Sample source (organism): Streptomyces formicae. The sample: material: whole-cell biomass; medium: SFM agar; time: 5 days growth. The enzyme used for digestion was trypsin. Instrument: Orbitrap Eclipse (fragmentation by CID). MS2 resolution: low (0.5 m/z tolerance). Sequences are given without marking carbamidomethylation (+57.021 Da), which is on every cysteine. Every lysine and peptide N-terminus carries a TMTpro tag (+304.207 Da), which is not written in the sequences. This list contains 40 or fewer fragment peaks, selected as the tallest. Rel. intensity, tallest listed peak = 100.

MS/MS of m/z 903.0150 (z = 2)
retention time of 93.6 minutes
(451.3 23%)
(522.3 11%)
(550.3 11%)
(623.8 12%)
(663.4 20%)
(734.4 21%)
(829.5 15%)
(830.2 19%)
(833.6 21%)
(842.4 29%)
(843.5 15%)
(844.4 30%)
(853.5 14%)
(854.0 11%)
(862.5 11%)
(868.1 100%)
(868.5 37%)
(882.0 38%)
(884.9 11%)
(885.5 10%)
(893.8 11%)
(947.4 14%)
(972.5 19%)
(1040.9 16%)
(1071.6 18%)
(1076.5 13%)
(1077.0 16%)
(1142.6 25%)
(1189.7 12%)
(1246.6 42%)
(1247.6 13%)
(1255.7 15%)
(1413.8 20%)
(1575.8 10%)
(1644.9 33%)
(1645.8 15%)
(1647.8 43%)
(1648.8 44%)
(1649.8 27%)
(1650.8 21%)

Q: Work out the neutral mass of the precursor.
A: Result 1804.015 Da; calc: (m/z − 1.00728) × 2.

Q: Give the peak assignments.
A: y8 at 972.5, y9 at 1071.6, y10 at 1142.6, y11 at 1255.7, y13 at 1413.8, b3 at 550.3, b4 at 663.4, b5 at 734.4, b6 at 833.6, b8 at 1076.5, b9 at 1189.7, a2 at 451.3, a3 at 522.3, parent-H2O(2+) at 893.8

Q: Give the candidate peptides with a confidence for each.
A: SSALAVENLWLAAR (99%)

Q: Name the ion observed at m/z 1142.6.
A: The annotation at m/z 1142.6 is y10, which stands for the last 10 residues (AVENLWLAAR), charge 1+.